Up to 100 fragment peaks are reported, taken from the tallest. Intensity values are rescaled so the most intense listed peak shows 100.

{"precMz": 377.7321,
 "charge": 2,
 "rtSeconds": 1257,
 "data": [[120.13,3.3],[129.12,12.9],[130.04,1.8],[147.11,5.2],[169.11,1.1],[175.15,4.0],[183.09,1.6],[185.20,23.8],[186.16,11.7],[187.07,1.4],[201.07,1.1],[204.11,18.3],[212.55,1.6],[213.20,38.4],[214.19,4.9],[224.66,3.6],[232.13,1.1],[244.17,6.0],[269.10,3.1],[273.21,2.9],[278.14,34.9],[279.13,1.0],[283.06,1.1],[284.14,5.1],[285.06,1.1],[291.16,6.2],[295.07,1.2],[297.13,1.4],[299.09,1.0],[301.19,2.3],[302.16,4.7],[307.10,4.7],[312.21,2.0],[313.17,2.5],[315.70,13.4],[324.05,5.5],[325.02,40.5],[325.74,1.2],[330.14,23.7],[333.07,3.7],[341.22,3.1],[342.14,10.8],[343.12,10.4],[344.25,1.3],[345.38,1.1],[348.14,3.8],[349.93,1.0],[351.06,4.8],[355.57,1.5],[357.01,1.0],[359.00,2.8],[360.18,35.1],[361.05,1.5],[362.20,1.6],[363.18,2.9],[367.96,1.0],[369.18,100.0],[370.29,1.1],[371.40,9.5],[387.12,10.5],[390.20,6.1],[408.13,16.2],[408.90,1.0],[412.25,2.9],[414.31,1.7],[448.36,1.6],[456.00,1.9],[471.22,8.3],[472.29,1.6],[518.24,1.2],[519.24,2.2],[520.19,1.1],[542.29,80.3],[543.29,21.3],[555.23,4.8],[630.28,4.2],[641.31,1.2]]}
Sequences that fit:
1. IVAGAPAR, 0.99
PTMs: none | Elemental formula: C33H59N11O9 | Calculated monoisotopic mass: 753.4497 Da | Mass error: -0.1 ppm | Intensity explained: 29% | Bonds covered: 5 of 7 | From protein: Glycerol dehydrogenase (gldA, P0A9S5) | Protein positions: 156-163 | Taxon: Escherichia coli
Marked peaks: 175.15: y1 | 185.20: a2 | 213.20: b2 | 284.14: b3 | 313.17: a4 | 341.22: b4 | 412.25: b5 | 471.22: y5 | 472.29: y5+i | 542.29: y6 | 543.29: y6+i

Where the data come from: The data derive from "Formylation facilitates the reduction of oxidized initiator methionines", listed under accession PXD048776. Sample: Escherichia coli. Conditions of this sample: method: C18 nanoLC, Orbitrap Fusion Lumos, positive mode, DDA CID. Cleavage enzyme: trypsin. Acquired with CID fragmentation. Fragments were measured at unit resolution, so match them within 0.5 m/z.